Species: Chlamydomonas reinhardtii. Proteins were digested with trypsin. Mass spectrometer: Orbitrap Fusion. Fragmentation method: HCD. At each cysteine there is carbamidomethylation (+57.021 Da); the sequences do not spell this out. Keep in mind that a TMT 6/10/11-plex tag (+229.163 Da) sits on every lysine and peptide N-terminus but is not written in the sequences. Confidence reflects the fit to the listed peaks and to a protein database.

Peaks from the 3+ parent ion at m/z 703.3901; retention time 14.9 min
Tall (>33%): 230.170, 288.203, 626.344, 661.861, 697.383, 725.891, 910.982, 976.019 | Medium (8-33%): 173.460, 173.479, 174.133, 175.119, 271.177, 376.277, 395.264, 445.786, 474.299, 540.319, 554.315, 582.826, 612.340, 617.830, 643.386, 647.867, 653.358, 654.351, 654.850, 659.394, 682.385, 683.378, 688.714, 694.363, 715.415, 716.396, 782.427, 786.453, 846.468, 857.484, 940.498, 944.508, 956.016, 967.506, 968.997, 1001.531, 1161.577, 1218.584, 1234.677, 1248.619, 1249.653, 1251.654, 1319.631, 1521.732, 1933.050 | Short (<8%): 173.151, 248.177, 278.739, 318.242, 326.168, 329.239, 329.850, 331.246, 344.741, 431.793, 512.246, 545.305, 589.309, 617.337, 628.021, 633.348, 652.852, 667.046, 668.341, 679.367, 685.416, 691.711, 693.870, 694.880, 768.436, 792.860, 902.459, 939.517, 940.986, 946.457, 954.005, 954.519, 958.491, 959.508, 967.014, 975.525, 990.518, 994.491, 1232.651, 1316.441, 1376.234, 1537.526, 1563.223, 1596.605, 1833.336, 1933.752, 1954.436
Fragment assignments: 175.119 (y1), 230.170 (intact tag), 271.177 (y2-NH3), 288.203 (y2), 344.741 (b2²⁺), 395.264 (b3²⁺), 445.786 (b4²⁺), 474.299 (b5²⁺), 545.305 (y4), 554.315 (b6²⁺), 582.826 (b7²⁺), 617.337 (b8-H2O²⁺), 617.830 (b8-NH3²⁺), 626.344 (b8²⁺), 652.852 (b9-H2O²⁺), 653.358 (b9-NH3²⁺), 661.861 (b9²⁺), 697.383 (b10²⁺), 715.415 (y6), 725.891 (b11²⁺), 768.436 (y7-H2O), 782.427 (b12²⁺), 786.453 (y7), 846.468 (b13²⁺), 857.484 (y8), 902.459 (b14-NH3²⁺), 910.982 (b14²⁺), 944.508 (y9), 967.506 (b15²⁺), 1001.531 (y10), 1161.577 (y11), 1218.584 (y12), 1251.654 (b8), 1319.631 (y13), 1521.732 (y15)
Proposed peptide: KTTTGCGSAAGLQELR
Estimated confidence: 0.99
Modifications: only the fixed ones
Mass error: +1.1 ppm
Cleavages seen: 15 of 15
Protein: SRCR domain-containing protein (CHLRE_10g420850v5, A0A2K3D963)
Location: 278-293
Protein's organism: Chlamydomonas reinhardtii
Order taken from the database: none